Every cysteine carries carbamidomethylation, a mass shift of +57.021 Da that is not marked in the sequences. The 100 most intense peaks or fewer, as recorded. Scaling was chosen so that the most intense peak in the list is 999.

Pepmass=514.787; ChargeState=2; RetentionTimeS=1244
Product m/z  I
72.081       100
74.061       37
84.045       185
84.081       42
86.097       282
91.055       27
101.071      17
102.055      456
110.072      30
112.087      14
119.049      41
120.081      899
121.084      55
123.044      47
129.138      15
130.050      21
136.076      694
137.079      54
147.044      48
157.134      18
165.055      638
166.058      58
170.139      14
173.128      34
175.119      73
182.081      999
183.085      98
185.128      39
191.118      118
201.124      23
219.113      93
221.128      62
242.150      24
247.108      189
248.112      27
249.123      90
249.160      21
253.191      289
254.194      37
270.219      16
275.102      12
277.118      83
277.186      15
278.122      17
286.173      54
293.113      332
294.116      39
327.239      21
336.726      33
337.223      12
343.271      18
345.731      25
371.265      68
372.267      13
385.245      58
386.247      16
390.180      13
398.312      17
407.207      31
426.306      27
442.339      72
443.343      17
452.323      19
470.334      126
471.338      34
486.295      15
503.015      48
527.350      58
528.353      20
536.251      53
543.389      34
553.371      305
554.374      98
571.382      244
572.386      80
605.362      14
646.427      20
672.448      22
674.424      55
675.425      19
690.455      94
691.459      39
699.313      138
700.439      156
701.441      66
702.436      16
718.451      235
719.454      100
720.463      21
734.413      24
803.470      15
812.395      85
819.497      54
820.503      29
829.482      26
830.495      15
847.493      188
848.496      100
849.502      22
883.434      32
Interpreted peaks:
182.08  y1 +Y
270.22  b2 +IK(+28.03)
371.27  b3 +T
470.33  b4 +V
571.38  b5 +T
718.45  b6 +F
847.49  b7 +E
293.11  y2-H2O
253.19  b2-NH3
452.32  b4-H2O
553.37  b5-H2O
277.19  b5-H2O++
700.44  b6-H2O
829.48  b7-H2O
343.27  a3
442.34  a4
543.39  a5
690.46  a6
819.50  a7
173.13  int(TV-CO)
201.12  int(TV)
221.13  int(TF-CO)
249.12  int(TF)
277.12  int(FE)
72.08  Imm-V
74.06  Imm-T
84.05  Imm-E-H2O
86.10  Imm-L/I
102.06  Imm-E
120.08  Imm-F
136.08  Imm-Y
121.08  Imm-F 13C
137.08  Imm-Y 13C
183.09  y1 13C
254.19  b2-NH3 13C
278.12  int(FE) 13C
294.12  y2-H2O 13C
372.27  b3 13C
443.34  a4 13C
471.34  b4 13C
554.37  b5-H2O 13C
572.39  b5 13C
691.46  a6 13C
701.44  b6-H2O 13C
719.45  b6 13C
720.46  b6 13C2
820.50  a7 13C
848.50  b7 13C
849.50  b7 13C2
Possible sequences:
#1 IK(+28.03)TVTFEY - 90%
Modified residues: dimethylation on K2 | Theoretical neutral mass: 1027.5590 Da | Share of listed intensity explained: 73% | Bonds covered: 6 of 7 | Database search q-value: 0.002 | Taxon: Mus musculus | Neutral mass: 1027.559 Da

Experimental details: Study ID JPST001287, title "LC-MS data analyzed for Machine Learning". The material is from Mus musculus. Experimental condition: strain: C57BL/6; material: liver; health: healthy adult male; extract: tryptic and Lys-C peptides; mix: light and heavy dimethyl-labelled liver digest 1:1. The sample was digested using trypsin. Mass spectrometer: Q Exactive.